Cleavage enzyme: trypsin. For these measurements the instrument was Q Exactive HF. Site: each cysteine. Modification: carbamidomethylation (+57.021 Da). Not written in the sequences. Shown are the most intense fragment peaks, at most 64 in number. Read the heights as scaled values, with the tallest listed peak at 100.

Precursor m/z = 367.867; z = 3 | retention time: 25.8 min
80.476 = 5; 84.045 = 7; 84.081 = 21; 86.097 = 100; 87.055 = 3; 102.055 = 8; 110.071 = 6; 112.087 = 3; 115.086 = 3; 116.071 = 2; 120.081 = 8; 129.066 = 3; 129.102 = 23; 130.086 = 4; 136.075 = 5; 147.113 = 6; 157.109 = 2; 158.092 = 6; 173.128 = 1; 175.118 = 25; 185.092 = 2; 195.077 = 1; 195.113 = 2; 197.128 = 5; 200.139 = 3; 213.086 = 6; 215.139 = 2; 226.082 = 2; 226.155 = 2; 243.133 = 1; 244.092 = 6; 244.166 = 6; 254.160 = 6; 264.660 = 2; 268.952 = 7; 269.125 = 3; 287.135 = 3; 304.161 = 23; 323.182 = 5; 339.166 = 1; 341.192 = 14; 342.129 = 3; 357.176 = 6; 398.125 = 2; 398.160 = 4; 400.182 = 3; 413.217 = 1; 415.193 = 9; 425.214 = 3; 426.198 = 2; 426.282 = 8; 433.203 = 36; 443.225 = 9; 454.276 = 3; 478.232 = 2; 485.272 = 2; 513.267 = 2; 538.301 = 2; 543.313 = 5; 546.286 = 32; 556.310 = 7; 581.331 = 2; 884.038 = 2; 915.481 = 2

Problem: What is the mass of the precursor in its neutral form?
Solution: Computed: 1100.579 Da. Method: (m/z − 1.00728) × 3.

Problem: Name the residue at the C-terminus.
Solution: Residue: arginine (R).

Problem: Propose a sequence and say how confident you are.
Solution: AKNELLEER (very high)

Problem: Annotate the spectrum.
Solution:
immonium E-H2O: 84.05
immonium K-NH3: 84.08
immonium L/I: 86.10
immonium N: 87.06
immonium E: 102.06
immonium R-NH3: 112.09
y1-H2O: 157.11
y1-NH3: 158.09
y1: 175.12
b2: 200.14
internal EL-CO: 215.14
internal NE-H2O: 226.08
internal EL: 243.13
internal NE: 244.09
y2-NH3: 287.14
y2: 304.16
internal NEL-H2O: 339.17
internal NEL: 357.18
y3-H2O: 415.19
b4-H2O: 425.21
b4-NH3: 426.20
y3: 433.20
b4: 443.23
internal KNEL: 485.27
b5-H2O: 538.30
y4: 546.29
b5: 556.31
Probable co-eluting peptide: RPSIPDEKPTTPK (4+, m/z 367.20): y1 147.11, y2 244.17, b2 254.16, b3 341.19, b4 454.28, y5 543.31, y8 915.48